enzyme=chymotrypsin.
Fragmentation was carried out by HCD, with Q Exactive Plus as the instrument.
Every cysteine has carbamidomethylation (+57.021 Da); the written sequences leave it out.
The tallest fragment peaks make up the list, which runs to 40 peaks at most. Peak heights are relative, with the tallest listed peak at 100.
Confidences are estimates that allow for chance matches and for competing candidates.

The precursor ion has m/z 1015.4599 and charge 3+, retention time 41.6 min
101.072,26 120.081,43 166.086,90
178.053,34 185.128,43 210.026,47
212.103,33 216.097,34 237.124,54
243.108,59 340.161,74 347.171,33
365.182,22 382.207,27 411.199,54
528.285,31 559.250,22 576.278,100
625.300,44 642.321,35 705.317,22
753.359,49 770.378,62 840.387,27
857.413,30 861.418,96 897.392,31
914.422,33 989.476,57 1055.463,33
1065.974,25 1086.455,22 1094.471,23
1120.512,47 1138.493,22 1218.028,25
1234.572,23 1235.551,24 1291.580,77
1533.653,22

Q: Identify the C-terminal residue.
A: F, that is, phenylalanine.

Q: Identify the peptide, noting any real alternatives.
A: LASQQNQSGPSGNNQNQGNMQREPNQAF
Est. probability: 99%
Alternative assignments: none

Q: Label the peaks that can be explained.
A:
m/z 101.072: imm Q
m/z 120.081: imm F
m/z 166.086: y1+
m/z 185.128: b2+
m/z 212.103: internal-PN
m/z 216.097: internal-SQ
m/z 237.124: y2+
m/z 243.108: internal-QN
m/z 340.161: internal-PNQ
m/z 347.171: y3-H2O+
m/z 365.182: y3+
m/z 382.207: b4-H2O+
m/z 411.199: internal-PNQA
m/z 528.285: b5+
m/z 559.250: y5-NH3+
m/z 576.278: y5+
m/z 625.300: b6-NH3+
m/z 642.321: b6+
m/z 705.317: y6+
m/z 753.359: b7-NH3+
m/z 770.378: b7+
m/z 840.387: b8-NH3+
m/z 857.413: b8+
m/z 861.418: y7+
m/z 897.392: b9-NH3+
m/z 914.422: b9+
m/z 989.476: y8+
m/z 1065.974: y19++
m/z 1094.471: y20++
m/z 1120.512: y9+
m/z 1138.493: b12-NH3+
m/z 1234.572: y10+
m/z 1291.580: y11+